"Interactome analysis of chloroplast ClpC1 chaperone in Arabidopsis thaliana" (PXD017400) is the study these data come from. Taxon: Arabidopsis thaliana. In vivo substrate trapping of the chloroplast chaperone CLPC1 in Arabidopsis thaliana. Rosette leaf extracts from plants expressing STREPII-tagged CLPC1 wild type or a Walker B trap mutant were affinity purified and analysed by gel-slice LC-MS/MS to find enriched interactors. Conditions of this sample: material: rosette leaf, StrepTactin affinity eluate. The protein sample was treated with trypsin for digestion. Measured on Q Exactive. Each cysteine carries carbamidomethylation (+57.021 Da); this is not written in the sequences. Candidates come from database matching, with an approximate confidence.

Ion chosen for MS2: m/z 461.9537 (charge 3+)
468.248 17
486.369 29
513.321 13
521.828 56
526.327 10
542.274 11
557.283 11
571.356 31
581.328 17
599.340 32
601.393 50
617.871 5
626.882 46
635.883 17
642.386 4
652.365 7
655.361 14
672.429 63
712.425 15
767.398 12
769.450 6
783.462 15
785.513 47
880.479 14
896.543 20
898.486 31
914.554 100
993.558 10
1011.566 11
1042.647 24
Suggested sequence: LEVKEIADILLK, secure
Modifications: none
Chemical formula: C64H114N14O19
Monoisotopic mass: 1382.8385 Da
Precursor error: +0.6 ppm
Explained intensity: 87%
Cleavages seen: 9 of 11
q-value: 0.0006
Neutral mass: 1382.839 Da
Order not fixed by the main ion series: L10-K12
Annotated peaks:
468.248 17 ?
486.369 29 y(4)+
513.321 13 y(9)-NH3++
521.828 56 y(9)++
526.327 10 ?
542.274 11 ?
557.283 11 ?
571.356 31 y(10)++
581.328 17 b(5)-H2O+
599.340 32 b(5)+
601.393 50 y(5)+
617.871 5 ?
626.882 46 y(11)-H2O++
635.883 17 y(11)++
642.386 4 ?
652.365 7 ?
655.361 14 ?
672.429 63 y(6)+
712.425 15 b(6)+
767.398 12 ?
769.450 6 ?
783.462 15 b(7)+
785.513 47 y(7)+
880.479 14 b(8)-H2O+
896.543 20 y(8)-H2O+
898.486 31 b(8)+
914.554 100 y(8)+
993.558 10 b(9)-H2O+
1011.566 11 b(9)+
1042.647 24 y(9)+